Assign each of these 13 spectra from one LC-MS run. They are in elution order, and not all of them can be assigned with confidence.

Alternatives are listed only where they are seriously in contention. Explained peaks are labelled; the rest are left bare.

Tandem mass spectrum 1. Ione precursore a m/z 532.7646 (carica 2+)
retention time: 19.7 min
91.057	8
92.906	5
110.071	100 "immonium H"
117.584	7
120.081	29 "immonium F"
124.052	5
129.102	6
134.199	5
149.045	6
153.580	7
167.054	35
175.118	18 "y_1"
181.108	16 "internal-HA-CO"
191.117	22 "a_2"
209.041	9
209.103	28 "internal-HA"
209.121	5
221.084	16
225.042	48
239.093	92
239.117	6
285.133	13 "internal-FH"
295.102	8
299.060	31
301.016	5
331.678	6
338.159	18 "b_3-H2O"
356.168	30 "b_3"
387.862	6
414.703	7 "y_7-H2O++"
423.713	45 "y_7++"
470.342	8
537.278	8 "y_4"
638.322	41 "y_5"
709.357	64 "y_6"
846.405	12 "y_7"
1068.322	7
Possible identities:
* AFHATQSFR [0.99]
Bonds covered: 5 of 8 | From protein: Orotate phosphoribosyltransferase (pyrE, A0A0K2G6V4)

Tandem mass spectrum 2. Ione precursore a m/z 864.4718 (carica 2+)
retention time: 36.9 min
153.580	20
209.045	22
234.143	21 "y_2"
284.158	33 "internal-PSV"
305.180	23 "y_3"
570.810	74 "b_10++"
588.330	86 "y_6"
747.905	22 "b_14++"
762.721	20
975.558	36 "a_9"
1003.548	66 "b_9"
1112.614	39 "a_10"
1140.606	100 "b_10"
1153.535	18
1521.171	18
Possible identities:
* AIYRGESLIHPSVASK [0.90]
Bonds covered: 4 of 15 | From protein: Transcriptional regulatory protein LiaR (liaR, A0A0K2G7I0)

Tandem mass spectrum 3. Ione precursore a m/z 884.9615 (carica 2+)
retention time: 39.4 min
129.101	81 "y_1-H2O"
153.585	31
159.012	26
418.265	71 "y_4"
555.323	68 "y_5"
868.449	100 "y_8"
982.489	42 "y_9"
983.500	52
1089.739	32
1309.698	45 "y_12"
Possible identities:
* KMEATLLNPSEHGLTK [0.90]
Bonds covered: 5 of 15 | From protein: Small ribosomal subunit protein uS2 (rpsB, A0A0K2GB56)

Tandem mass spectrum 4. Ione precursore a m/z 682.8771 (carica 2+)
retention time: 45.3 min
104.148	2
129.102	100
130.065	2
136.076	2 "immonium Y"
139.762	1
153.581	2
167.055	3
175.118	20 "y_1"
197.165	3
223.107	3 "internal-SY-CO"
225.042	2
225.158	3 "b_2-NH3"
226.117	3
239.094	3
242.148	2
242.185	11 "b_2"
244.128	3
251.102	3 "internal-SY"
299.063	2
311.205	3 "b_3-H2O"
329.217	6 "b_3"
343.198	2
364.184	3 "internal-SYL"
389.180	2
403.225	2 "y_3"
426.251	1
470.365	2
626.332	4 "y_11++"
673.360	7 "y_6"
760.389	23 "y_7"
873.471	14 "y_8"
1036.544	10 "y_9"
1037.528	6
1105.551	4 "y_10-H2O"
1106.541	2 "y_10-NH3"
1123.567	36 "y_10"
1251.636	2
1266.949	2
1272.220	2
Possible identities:
* LKSYLSGNVLDR [0.99]
Bonds covered: 8 of 11 | From protein: Elongation factor P (efp, A0A0K2GC09)

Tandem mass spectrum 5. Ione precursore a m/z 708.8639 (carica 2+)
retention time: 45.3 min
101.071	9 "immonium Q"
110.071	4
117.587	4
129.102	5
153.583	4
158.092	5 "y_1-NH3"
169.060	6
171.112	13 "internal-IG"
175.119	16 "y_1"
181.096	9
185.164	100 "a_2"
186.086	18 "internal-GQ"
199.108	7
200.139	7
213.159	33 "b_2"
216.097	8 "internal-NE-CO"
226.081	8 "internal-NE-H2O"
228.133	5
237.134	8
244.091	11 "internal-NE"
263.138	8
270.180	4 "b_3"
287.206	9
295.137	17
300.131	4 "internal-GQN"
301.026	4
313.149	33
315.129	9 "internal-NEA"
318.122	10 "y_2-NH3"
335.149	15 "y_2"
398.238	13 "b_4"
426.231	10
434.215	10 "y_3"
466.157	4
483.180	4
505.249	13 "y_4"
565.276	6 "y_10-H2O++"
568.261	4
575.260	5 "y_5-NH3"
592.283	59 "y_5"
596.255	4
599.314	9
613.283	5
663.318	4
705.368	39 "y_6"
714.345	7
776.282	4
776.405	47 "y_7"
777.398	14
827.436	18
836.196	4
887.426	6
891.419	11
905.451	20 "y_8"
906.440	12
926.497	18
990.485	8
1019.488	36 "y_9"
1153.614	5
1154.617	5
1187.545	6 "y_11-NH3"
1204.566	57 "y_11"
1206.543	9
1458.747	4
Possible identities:
* VIGQNEAISAVC[Carbamidomethyl]R [0.99]
Bonds covered: 11 of 12 | From protein: Negative regulator of genetic competence ClpC/MecB (clpC, A0A0K2GD33)

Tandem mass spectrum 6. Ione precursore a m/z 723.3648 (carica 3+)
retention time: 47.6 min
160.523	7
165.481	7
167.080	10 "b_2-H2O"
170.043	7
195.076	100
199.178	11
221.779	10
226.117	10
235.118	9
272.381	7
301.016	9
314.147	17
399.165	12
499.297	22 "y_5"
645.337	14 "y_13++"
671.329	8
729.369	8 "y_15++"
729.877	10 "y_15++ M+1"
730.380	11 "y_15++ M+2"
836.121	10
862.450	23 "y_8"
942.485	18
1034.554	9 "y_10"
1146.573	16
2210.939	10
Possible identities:
* SPGPFPQPAPSATAPHEPGVAR [0.60]

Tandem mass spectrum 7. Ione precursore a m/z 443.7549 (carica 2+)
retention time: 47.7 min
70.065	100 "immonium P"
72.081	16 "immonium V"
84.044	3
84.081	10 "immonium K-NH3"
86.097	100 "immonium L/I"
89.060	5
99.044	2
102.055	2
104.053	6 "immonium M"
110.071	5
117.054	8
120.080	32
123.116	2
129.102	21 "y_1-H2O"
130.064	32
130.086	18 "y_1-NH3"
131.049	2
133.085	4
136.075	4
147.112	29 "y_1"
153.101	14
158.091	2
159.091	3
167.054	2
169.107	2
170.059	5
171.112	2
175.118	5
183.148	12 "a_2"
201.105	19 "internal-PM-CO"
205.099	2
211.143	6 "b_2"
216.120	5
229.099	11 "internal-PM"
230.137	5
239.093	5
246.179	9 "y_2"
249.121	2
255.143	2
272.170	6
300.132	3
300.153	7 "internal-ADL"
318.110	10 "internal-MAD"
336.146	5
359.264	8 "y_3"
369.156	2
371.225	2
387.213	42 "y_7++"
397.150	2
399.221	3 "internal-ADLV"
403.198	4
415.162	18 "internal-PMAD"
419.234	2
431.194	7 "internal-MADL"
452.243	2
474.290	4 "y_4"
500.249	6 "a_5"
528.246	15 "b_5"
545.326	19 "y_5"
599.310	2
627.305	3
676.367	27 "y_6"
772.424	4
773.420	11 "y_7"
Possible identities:
* LPMADLVK [0.99]
Bonds covered: 7 of 7 | From protein: Trigger factor (tig, A0A0K2G6S9)

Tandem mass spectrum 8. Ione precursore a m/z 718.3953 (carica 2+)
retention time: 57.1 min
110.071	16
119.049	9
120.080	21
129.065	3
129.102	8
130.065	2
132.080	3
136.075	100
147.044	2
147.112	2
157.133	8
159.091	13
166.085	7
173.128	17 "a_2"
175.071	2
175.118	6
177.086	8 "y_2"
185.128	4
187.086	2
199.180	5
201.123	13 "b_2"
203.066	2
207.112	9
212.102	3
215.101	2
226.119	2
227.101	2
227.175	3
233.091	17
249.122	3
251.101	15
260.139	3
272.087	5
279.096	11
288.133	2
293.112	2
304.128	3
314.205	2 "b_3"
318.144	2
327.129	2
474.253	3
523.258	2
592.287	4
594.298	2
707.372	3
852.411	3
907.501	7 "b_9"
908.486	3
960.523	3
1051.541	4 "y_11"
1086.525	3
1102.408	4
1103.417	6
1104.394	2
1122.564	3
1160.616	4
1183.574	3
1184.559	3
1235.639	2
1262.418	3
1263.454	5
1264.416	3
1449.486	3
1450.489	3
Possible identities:
* SILAGRPPDPVGVSA [0.90]
Bonds covered: 5 of 14 | From protein: Putative Wzy family polymerase, exosortase system type 1 associated (NITMOv2_3381, A0A0K2GFN4)

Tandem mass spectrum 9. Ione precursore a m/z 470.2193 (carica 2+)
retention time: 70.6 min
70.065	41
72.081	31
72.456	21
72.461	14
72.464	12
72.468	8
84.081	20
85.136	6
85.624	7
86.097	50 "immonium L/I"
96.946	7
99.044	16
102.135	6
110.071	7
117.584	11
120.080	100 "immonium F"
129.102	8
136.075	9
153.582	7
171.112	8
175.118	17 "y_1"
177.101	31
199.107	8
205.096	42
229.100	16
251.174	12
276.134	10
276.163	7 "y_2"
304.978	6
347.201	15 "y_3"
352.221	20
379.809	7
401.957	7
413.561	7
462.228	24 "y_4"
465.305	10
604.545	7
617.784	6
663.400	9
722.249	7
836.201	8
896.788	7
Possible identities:
* C[Carbamidomethyl]LGFDATR [0.98]
Bonds covered: 4 of 7 | From protein: Uncharacterized protein (NITMOv2_1725, A0A0K2GB22)

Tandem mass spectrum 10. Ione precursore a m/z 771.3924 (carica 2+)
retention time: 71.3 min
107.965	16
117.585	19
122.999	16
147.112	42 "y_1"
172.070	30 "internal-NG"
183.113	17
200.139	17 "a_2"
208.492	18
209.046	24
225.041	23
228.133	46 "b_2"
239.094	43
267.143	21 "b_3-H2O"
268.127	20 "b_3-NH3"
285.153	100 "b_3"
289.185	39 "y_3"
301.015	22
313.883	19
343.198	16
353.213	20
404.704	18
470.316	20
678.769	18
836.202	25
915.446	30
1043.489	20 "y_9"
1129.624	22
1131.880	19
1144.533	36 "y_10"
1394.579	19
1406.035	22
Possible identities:
* INGLTESDFYLAAK [0.90]
Bonds covered: 6 of 13 | From protein: Putative pterin-4-alpha-carbinolamine dehydratase (NITMOv2_0037, A0A0K2G692)

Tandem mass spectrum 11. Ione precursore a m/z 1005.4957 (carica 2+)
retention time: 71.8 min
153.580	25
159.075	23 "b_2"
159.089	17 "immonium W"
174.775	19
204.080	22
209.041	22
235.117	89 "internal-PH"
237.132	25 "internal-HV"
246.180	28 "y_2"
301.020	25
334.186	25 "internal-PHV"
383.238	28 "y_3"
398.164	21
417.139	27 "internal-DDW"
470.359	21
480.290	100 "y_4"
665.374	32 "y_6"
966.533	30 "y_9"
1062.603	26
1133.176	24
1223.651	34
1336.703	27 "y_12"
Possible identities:
* ASVDDWLEQTSIANPHVK [0.90]
Bonds covered: 7 of 17 | From protein: Type 2 DNA topoisomerase 6 subunit B (top6B, A0A0K2GCK6)

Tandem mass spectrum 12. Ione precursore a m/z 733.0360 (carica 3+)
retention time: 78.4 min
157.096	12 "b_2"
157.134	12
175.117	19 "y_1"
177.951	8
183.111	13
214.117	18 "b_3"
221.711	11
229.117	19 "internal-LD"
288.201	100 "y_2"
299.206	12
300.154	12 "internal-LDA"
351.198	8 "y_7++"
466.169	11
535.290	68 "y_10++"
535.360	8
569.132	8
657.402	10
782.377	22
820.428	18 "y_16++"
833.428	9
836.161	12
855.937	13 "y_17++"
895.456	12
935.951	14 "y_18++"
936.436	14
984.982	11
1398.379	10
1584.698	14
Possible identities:
* GVGIC[Carbamidomethyl]AGLDAVDPDRLAGGDLR [0.90]
Bonds covered: 9 of 21 | From protein: Putative 2,3-bisphosphoglycerate-independent phosphoglycerate mutase (apgM, A0A0K2GIS0)

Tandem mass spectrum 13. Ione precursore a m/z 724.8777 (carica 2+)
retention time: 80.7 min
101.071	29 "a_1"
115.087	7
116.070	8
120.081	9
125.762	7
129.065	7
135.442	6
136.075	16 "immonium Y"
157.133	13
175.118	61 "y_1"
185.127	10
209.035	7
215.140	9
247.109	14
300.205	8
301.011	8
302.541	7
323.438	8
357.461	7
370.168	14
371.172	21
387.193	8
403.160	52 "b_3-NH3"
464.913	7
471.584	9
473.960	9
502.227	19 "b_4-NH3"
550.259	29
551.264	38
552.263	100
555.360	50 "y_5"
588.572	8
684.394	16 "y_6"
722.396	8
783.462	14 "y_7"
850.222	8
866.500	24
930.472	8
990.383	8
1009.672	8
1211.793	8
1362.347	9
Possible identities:
* QYQVM[Oxidation]VEPGLLR [0.90]
Bonds covered: 4 of 11 | From protein: Cation efflux system protein CzcA (czcA, A0A0K2GDU9)

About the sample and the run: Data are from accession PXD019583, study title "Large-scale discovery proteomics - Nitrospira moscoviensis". The sample was obtained from Nitrospira moscoviensis. The sample: run type: fraction series; strain: M-1; genome: NZ_CP011801.1; material: cells; medium: NOB mineral salts medium with nitrite; setting: membrane bioreactor, steady state; extract: soluble protein fraction, high pH reversed-phase fractionated; fraction: high pH fraction 5. The sample was digested using trypsin. Tandem mass spectra were obtained on Q Exactive.